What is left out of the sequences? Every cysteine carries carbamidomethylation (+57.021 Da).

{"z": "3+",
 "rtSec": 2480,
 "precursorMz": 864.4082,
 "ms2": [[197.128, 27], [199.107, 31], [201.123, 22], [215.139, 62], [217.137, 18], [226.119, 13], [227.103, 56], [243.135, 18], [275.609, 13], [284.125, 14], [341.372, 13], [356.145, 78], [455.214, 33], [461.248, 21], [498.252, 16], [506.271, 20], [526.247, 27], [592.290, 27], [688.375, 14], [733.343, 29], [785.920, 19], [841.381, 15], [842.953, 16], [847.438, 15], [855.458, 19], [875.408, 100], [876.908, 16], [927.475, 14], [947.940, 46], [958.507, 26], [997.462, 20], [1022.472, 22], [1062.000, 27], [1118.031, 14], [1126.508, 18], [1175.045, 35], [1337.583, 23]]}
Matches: {"EIPEEVAAATDKSNNFPADMWQK": 0.99}
PTMs: none
Share of listed intensity explained: 72%
Bonds covered: 12 of 22
Taxon: Chaetomium thermophilum
Fragment assignments: 199.107 (int(PE-CO)), 215.139 (a(2)+), 227.103 (int(PE)), 243.135 (b(2)+), 284.125 (int(PAD)), 356.145 (int(PEE)), 455.214 (int(PEEV)), 461.248 (y(3)+), 526.247 (int(PEEVA)), 592.290 (y(4)+), 733.343 (y(12)++), 841.381 (y(14)++), 875.408 (y(7)+), 876.908 (y(15)++), 947.940 (y(17)++), 997.462 (y(18)++), 1022.472 (y(8)+), 1062.000 (y(19)++), 1126.508 (b(11)+), 1175.045 (y(21)++), 1337.583 (y(11)+)

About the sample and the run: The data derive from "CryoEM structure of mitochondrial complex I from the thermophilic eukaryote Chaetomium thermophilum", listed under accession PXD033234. Sample from Thermochaetoides thermophila. Purified complex I reduced with TCEP, alkylated with IAA, digested on S-Trap, C18 desalted; nanoLC on 50 cm C18 column, 45 min gradient, Orbitrap Fusion Lumos data-dependent HCD. Recorded for this sample: material: purified mitochondrial complex I. The peptides come from proteins digested with trypsin. Setup: Orbitrap Fusion Lumos, HCD.